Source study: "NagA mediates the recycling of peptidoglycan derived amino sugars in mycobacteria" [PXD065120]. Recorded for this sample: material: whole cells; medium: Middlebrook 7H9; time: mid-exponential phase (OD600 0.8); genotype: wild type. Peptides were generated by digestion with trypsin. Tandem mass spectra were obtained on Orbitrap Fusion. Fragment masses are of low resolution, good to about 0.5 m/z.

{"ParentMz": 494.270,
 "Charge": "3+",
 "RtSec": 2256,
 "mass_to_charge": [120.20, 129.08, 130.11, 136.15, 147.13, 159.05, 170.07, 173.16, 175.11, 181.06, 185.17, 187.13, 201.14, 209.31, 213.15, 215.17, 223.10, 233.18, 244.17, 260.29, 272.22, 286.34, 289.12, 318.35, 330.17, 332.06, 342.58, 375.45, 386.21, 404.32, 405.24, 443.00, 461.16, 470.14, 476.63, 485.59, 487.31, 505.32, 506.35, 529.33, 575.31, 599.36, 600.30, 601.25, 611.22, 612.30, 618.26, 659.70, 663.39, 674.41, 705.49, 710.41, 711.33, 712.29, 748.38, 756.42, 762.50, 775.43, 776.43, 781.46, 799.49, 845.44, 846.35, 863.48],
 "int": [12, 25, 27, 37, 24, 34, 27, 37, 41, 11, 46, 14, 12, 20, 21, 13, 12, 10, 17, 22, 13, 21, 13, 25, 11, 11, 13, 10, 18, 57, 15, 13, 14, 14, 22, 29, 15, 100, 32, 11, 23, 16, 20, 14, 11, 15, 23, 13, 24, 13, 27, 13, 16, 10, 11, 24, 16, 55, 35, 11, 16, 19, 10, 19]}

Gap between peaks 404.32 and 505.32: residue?
Observed difference: 101.00. Matching residue: threonine (T). Residue mass: 101.05.

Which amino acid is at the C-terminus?
Arginine [R].

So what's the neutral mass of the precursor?
1479.788 Da, i.e. (m/z − 1.00728) × 3.

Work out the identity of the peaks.
immonium Y (136.15) | y1 (175.11) | y3-17 (330.17) | b3-17 or y4-18 (386.21) | y4 (404.32) | y4+i (405.24) | y5-18 (487.31) | y5 (505.32) | y5+i (506.35) | b5 (663.39) | y7 (705.49) | b7 (863.48)

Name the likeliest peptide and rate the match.
VM[+15.9949]RPYLSITGTAR
ID confidence: 99%

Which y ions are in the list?
y1, y4, y5 and y7.

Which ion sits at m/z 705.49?
The peak at m/z 705.49 is y7: the last 7 residues (SITGTAR), charge 1+.

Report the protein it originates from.
Pyridoxamine 5'-phosphate oxidase-related FMN-binding protein (MSMEI_2722, I7FCE2), residues 81 to 93 (other genes whose proteins hold it: 1).